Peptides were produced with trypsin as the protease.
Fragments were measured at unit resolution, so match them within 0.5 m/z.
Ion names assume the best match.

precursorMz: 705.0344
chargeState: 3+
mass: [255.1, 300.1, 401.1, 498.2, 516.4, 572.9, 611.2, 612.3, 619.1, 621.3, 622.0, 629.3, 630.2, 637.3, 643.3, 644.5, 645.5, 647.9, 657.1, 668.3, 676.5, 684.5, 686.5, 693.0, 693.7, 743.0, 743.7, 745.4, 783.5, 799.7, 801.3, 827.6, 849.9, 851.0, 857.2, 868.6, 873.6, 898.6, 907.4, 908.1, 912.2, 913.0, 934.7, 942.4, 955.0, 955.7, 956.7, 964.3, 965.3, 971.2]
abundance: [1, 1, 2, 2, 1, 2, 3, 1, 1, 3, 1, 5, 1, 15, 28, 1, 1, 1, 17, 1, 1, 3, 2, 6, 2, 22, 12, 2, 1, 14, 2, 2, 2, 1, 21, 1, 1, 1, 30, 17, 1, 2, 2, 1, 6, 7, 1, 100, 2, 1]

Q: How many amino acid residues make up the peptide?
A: Peptide length = 20 residues.

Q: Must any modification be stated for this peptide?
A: No modifications to list.

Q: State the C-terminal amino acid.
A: Lysine (K).

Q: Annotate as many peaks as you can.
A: 621.3: y11 2+; 657.1: y12 2+ +A; 743.0: y14 2+ +GD; 799.7: y15 2+ +L; 857.2: y16 2+ +D; 907.4: y17 2+ +T; 964.3: y18 2+ +L; 643.3: y18 3+; 629.3: b6; 801.3: b8 +GD; 934.7: b18 2+; 955.0: y18-H2O 2+; 498.2: b5-H2O; 611.2: b6-H2O; 612.3: b6-H2O iso1; 630.2: b6 iso1

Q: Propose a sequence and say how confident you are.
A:
* SVLTDLGDAPHFDDLLGTVK (99%)

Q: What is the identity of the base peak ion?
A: m/z 964.3 is labelled y18 2+, which refers to the last 18 residues (LTDLGDAPHFDDLLGTVK), charge 2+.

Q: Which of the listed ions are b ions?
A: b6, b8 and b18.

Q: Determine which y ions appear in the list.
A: y11, y12, y14, y15, y16, y17 and y18.

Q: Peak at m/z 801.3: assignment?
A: Ion b8 is the peak at m/z 801.3: the first 8 residues (SVLTDLGD), charge 1+.